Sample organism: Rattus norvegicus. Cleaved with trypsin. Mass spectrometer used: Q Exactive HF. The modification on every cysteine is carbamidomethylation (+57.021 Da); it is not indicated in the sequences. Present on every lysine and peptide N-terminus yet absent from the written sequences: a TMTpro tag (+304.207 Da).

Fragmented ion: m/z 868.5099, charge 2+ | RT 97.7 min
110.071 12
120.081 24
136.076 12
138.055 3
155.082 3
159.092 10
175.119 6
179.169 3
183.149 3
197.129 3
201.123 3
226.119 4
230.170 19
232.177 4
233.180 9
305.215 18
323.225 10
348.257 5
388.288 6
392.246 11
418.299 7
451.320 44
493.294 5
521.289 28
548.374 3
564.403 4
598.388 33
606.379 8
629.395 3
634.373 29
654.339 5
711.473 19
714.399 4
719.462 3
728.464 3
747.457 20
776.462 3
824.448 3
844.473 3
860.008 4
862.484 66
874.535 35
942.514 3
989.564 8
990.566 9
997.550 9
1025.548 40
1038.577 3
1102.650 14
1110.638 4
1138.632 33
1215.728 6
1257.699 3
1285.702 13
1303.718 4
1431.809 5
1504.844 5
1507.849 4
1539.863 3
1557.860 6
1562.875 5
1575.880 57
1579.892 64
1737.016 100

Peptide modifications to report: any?
The answer is no.

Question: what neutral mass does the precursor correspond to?
The calculation (m/z − 1.00728) × 2 returns 1735.005 Da.

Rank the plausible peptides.
SEILDYLFK
Reliability: 99%

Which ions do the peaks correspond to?
y1 +K at 451.320 | y2 +F at 598.388 | y3 +L at 711.473 | y4 +Y at 874.535 | y5 +D at 989.564 | y6 +L at 1102.650 | y7 +I at 1215.728 | b1 +S at 392.246 | b2 +E at 521.289 | b3 +I at 634.373 | b4 +L at 747.457 | b5 +D at 862.484 | b6 +Y at 1025.548 | b7 +L at 1138.632 | b8 +F at 1285.702 | b5-H2O at 844.473 | a2 at 493.294 | a3 at 606.379 | a4 at 719.462 | a6 at 997.550 | a7 at 1110.638 | a8 at 1257.699 | immonium F at 120.081 | immonium Y at 136.076 | whole tag at 305.215 | y5 M+1 at 990.566

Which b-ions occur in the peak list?
b1, b2, b3, b4, b5, b6, b7 and b8.

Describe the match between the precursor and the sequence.
A theoretical m/z of 868.5099 puts the error at 0.0 ppm.